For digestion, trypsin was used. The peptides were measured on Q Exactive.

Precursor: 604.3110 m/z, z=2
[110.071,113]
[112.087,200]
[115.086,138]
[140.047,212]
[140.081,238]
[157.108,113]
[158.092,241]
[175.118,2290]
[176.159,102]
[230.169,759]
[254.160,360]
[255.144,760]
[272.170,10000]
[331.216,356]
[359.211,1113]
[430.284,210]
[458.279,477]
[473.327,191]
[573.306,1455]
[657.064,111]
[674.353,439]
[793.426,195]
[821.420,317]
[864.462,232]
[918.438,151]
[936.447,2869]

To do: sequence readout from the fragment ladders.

The precursor m/z of 604.3110 at charge 2+ translates to a neutral mass of 1206.607 Da.

b fragments, read from the N-terminus, starting with one proton (1.007):
b1 359.211: +358.204 = E with the terminal +229.16
b2 458.279: +99.068 = V
b3 573.306: +115.027 = D
b4 674.353: +101.047 = T
b5 821.420: +147.067 = F
b6 936.447: +115.027 = D
What is left from the last b ion to MH+ less water: 253.16 = a gap, perhaps P + R

From these steps alone: [TMT6plex]-EVDTFD{253.16}.

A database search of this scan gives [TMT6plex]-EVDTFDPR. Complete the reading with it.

Gap 253.16 -> PR (253.154)
Calculated mass 1206.608 Da; observed 1206.607 Da.

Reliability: confident
Ion assignments:
| m/z | ion |
|---|---|
| 175.118 | y1 |
| 272.170 | y2 |
| 359.211 | b1 |
| 458.279 | b2 |
| 573.306 | b3 |
| 674.353 | b4 |
| 821.420 | b5 |
| 936.447 | b6 |
| 157.108 | y1-H2O |
| 158.092 | y1-NH3 |
| 254.160 | y2-H2O |
| 255.144 | y2-NH3 |
| 918.438 | b6-H2O |
| 331.216 | a1 |
| 430.284 | a2 |
| 793.426 | a5 |
| 112.087 | Imm-R-NH3 |
| 230.169 | cleaved tag |